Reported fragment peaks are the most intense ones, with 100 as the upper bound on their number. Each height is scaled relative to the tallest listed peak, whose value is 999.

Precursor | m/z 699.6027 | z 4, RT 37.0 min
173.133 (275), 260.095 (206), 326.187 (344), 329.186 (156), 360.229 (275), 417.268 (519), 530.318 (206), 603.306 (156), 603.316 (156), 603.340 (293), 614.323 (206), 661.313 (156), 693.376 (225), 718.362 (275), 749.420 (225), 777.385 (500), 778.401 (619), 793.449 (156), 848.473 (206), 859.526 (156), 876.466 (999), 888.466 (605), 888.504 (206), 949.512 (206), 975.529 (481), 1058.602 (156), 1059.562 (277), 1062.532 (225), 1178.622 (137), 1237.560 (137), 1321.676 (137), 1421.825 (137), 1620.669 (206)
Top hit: AVSREAYVVTVEGLSGDSSGLDADGGKR
Posterior probability: 90%
Runners-up: none
PTMs: none
Elemental formula: C116H191N35O45
Monoisotopic mass: 2794.3733 Da
Bond coverage: 11 of 27
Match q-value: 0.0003
Stretches of unproven order: A1-A6, T10-L14, S15-D17, G20-L21, A23-D24, G26-R28
Peak labels: 260.095 internal SGD, 360.229 y3, 417.268 y4, 603.316 y6, 614.323 b6, 661.313 y14(2+), 718.362 y7, 777.385 b7, 848.473 a8, 876.466 b8, 888.466 y9, 975.529 b9, 1058.602 b10-H2O, 1059.562 b10-NH3, 1062.532 y11

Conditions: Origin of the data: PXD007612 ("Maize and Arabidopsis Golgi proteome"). Species in the dataset: Arabidopsis thaliana and Zea mays. The sample was digested using trypsin. Note that the instrument was TripleTOF 5600.